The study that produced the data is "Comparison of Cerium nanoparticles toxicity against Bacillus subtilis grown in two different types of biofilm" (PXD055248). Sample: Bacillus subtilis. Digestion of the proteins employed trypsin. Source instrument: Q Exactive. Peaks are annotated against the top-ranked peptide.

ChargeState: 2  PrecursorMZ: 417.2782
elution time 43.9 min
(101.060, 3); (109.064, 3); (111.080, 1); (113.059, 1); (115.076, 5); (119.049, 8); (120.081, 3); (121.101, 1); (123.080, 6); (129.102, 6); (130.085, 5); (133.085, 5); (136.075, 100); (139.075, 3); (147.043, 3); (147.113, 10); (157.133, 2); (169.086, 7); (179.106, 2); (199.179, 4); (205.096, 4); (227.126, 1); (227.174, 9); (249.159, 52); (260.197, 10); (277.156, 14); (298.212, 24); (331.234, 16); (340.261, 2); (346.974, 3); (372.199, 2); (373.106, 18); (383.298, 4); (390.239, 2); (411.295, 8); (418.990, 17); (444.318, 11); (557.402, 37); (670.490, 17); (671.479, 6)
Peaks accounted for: 147.113 is y1, 260.197 is y2, 331.234 is y3, 444.318 is y4, 557.402 is y5, 670.490 is y6, 277.156 is b2, 390.239 is b3, 129.102 is y1-H2O, 130.085 is y1-NH3, 249.159 is a2, 199.179 is internal LL-CO, 227.174 is internal LL, 298.212 is internal LIA, 340.261 is internal LLI, 411.295 is internal LLIA, 136.075 is Imm-Y
Candidate: YLLIAIK, 99%
Modifications: none; Precursor mass error: -0.5 ppm; Explained intensity: 75%; Backbone bonds with an ion: 6 of 6; Organism: Bacillus subtilis; Order not fixed by the main ion series: none